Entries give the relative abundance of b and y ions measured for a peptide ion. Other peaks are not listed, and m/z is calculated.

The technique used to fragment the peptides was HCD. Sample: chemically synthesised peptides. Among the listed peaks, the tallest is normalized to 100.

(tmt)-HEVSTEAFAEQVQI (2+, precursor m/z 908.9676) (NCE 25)
-----
260.160 21 = y(2),
359.229 8 = y(3),
367.229 1 = b(1),
487.287 4 = y(4),
492.253 23 = b(7)^2,
496.272 2 = b(2),
565.788 21 = b(8)^2,
595.340 6 = b(3),
601.306 29 = b(9)^2,
616.330 2 = y(5),
665.827 47 = b(10)^2,
682.372 2 = b(4),
687.367 2 = y(6),
729.857 100 = b(11)^2,
779.391 54 = b(12)^2,
783.420 3 = b(5),
834.436 1 = y(7),
843.420 17 = b(13)^2,
912.462 8 = b(6),
983.500 16 = b(7),
1130.568 20 = b(8),
1201.605 15 = b(9),
1330.648 14 = b(10),
1458.706 7 = b(11),
1557.775 7 = b(12)
-----

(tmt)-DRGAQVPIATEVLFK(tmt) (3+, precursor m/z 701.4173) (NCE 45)
-----
251.153 5 = b(2)^2,
279.664 4 = b(3)^2,
315.182 8 = b(4)^2,
345.197 10 = b(1),
376.276 79 = y(1),
379.211 79 = b(5)^2,
428.746 44 = b(6)^2,
477.272 100 = b(7)^2,
501.298 8 = b(2),
523.344 94 = y(2),
533.814 42 = b(8)^2,
558.320 2 = b(3),
569.333 28 = b(9)^2,
619.856 8 = b(10)^2,
629.357 18 = b(4),
636.428 57 = y(3),
684.378 5 = b(11)^2,
735.497 19 = y(4),
757.415 52 = b(5),
856.484 38 = b(6),
864.539 7 = y(5),
953.537 3 = b(7),
965.587 7 = y(6),
1036.624 6 = y(7),
1066.621 7 = b(8),
1137.658 4 = b(9),
1238.705 1 = b(10),
1246.761 1 = y(9),
1367.748 5 = b(11)
-----

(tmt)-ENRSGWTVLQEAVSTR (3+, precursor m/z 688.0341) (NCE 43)
-----
175.119 100 = y(1),
276.167 11 = y(2),
315.182 8 = b(3)^2,
358.698 3 = b(4)^2,
359.213 17 = b(1),
363.199 21 = y(3),
387.209 6 = b(5)^2,
462.267 15 = y(4),
473.256 7 = b(2),
480.248 11 = b(6)^2,
530.772 36 = b(7)^2,
533.304 43 = y(5),
580.307 43 = b(8)^2,
636.849 30 = b(9)^2,
662.347 25 = y(6),
700.878 27 = b(10)^2,
765.399 26 = b(11)^2,
790.405 26 = y(7),
800.918 6 = b(12)^2,
852.445 5 = y(15)^2,
903.489 26 = y(8),
944.492 4 = b(15)^2,
1002.558 9 = y(9),
1060.537 4 = b(7),
1103.605 5 = y(10),
1159.606 4 = b(8)
-----

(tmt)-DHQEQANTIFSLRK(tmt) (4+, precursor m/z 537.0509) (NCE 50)
-----
241.632 20 = b(2)^2,
305.661 23 = b(3)^2,
345.197 100 = b(1),
366.750 2 = y(4)^2,
370.182 11 = b(4)^2,
376.276 20 = y(1),
434.212 3 = b(5)^2,
440.284 4 = y(5)^2,
482.256 42 = b(2),
496.826 2 = y(6)^2,
547.350 1 = y(7)^2,
604.372 2 = y(8)^2,
610.315 5 = b(3),
639.890 1 = y(9)^2,
739.357 3 = b(4),
879.561 2 = y(5)
-----